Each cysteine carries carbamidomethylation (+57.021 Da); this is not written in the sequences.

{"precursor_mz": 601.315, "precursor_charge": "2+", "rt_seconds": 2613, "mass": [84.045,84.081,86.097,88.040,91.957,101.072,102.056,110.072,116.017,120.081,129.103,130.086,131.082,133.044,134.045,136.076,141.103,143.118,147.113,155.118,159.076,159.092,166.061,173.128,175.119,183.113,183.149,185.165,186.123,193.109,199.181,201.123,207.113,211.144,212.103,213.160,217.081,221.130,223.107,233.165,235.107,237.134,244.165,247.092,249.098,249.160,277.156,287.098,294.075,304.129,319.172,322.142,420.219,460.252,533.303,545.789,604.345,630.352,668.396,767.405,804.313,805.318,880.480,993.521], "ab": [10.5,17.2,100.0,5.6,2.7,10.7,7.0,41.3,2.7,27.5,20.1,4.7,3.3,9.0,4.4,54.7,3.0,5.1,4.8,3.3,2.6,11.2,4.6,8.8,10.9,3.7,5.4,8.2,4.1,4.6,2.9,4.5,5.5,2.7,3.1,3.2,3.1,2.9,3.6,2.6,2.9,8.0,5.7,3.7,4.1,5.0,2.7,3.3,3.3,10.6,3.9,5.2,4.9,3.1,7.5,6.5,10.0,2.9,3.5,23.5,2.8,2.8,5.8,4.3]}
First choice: GTYLYALTGSR
ID confidence: 0.99
Modifications: none | Elemental formula: C54H84N14O17 | Explained intensity: 44% | Bond coverage: 8 of 10 | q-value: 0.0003 | Protein's organism: Elysia crispata | Neutral mass: 1200.615 Da | Residues whose order the peaks leave open: G1-T2, G9-S10
Ion assignments: 175.12 y1 | 319.17 y3 | 420.22 y4 | 533.30 y5 | 604.35 y6 | 767.41 y7 | 159.08 b2 | 322.14 b3 | 304.13 b3-H2O | 131.08 a2 | 207.11 internal YA-CO | 235.11 internal YA | 249.16 internal YL-CO | 277.16 internal YL | 86.10 immonium L/I | 136.08 immonium Y

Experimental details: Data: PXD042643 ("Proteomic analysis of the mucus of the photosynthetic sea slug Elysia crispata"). Derived from Elysia crispata. The sample: material: mucus; time: adult. The protease here was trypsin. Fragment spectra were generated by HCD and measured on Q Exactive.